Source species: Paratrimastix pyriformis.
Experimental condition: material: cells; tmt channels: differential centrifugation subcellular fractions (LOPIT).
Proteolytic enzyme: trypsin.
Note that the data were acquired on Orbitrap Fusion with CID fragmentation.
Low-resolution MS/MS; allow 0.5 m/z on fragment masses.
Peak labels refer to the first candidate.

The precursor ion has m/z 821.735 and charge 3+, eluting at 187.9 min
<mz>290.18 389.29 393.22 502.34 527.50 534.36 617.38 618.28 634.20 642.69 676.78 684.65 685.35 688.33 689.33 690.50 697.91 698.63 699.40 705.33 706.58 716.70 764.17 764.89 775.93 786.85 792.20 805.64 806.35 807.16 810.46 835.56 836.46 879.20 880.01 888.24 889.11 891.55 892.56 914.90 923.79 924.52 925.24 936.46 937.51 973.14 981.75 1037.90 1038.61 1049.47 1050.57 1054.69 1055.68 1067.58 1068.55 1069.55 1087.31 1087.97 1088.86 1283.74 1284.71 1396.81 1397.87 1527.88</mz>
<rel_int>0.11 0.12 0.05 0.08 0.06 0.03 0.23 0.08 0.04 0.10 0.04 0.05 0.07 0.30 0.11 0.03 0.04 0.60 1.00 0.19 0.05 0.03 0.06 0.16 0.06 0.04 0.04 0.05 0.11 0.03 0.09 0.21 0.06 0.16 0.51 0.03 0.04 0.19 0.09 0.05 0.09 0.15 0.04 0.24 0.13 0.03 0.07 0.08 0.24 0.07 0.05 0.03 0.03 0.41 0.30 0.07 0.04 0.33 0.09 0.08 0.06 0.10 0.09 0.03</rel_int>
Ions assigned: 290.18 [y(2) +DR], 389.29 [y(3) +V], 502.34 [y(4) +I], 617.38 [y(5) +D], 688.33 [y(6) +A], 835.56 [y(7) +F], 936.46 [y(8) +T], 1067.58 [y(9) +M], 534.36 [y(9)^2], 786.85 [y(13)^2], 880.01 [y(14)^2 +W], 891.55 [b(6)], 1054.69 [b(7) +Y], 1283.74 [b(9) +DN], 642.69 [b(9)^2], 1396.81 [b(10) +I], 698.63 [b(10)^2], 1527.88 [b(11) +M], 923.79 [b(14)^2 +TFA], 981.75 [b(15)^2 +D], 1037.90 [b(16)^2 +I], 1087.97 [b(17)^2 +V], 705.33 [b(5) or y(12)^2], 618.28 [y(5) 13C], 689.33 [y(6) 13C], 836.46 [y(7) 13C], 892.56 [b(6) 13C], 937.51 [y(8) 13C], 1068.55 [y(9) 13C], 1284.71 [b(9) 13C], 1397.87 [b(10) 13C]
Candidates:
1) (tmt)-EGFAAWYDNIMTFADIVDR, probability 0.99
Intensity explained: 62%
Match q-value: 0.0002
From protein: proline--tRNA ligase (PAPYR_8004, A0ABQ8UBN1)
Taxon: Paratrimastix pyriformis